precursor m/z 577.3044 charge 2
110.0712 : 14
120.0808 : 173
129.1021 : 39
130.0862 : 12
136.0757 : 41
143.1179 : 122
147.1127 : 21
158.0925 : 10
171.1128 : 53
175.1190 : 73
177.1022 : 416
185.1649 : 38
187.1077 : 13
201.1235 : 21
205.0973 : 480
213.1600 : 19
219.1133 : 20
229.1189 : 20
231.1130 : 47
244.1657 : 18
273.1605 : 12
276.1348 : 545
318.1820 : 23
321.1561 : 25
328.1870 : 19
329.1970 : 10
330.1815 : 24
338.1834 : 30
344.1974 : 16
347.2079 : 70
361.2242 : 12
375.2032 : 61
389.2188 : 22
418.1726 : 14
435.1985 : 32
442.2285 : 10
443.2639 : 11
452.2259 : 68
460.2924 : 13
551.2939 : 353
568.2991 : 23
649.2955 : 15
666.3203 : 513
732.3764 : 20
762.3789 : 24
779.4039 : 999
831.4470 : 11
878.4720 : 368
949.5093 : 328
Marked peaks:
175.1190	y1 +R
338.1834	y2 +Y
452.2259	y3 +N
551.2939	y4 +V
666.3203	y5 +D
779.4039	y6 +L
878.4720	y7 +V
949.5093	y8 +A
205.0973	b2 +GF
276.1348	b3 +A
375.2032	b4 +V
158.0925	y1-17
321.1561	y2-17
435.1985	y3-17
649.2955	y5-17
762.3789	y6-17
177.1022	a2
347.2079	a4
568.2991	precursor-18(2+)
143.1179	int AV-28
171.1128	int AV
185.1649	int VL-28
201.1235	int LD-28
213.1600	int VL
219.1133	int FA
229.1189	int LD
318.1820	int FAV
328.1870	int VLD
442.2285	int LDVN
120.0808	imm. F
136.0757	imm. Y
Matches:
1. GFAVLDVNYR (confidence 0.99)
Calculated monoisotopic mass: 1152.5928 Da | Mass error: +1.3 ppm | Backbone bonds with an ion: 8 of 9 | Precursor neutral mass: 1152.594 Da

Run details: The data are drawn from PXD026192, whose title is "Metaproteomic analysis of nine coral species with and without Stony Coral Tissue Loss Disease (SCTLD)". Experimental condition: organism: Meandrina meandrites; material: coral nubbin (tissue with skeleton). Proteolytic enzyme: trypsin. Instrument of acquisition: Orbitrap Fusion Lumos.